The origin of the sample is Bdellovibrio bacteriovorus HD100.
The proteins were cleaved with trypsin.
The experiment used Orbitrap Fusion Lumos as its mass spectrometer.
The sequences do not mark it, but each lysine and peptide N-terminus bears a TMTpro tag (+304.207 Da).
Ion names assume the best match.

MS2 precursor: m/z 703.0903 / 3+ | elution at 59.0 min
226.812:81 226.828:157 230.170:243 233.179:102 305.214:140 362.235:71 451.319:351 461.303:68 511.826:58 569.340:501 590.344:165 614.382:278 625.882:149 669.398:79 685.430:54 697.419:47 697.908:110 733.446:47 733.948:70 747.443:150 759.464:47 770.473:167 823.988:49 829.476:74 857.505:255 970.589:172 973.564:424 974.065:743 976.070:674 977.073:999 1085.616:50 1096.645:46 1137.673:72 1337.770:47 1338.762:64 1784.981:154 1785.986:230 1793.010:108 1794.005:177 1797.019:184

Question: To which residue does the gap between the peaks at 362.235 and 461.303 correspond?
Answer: Taking the difference yields 99.068, in agreement with valine (V), residue mass 99.068.

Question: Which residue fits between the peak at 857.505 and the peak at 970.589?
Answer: The match is leucine or isoleucine (L/I): gap 113.084, residue mass 113.084.

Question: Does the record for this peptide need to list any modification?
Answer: Modifications to report: none.

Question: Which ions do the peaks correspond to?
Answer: 451.319 y1, 614.382 y2, 770.473 y4, 857.505 y5, 970.589 y6, 1085.616 y7, 759.464 y8^2+, 823.988 y9^2+, 362.235 b1, 461.303 b2, 590.344 b3, 511.826 b4^2+, 1137.673 b5, 569.340 b5^2+, 625.882 b6^2+, 669.398 b7^2+, 697.908 b8^2+, 747.443 b9^2+, 697.419 precursor-17^3+, 305.214 tag ion

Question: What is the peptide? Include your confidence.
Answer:
#1 GVEKDISGVYK (high, 99%)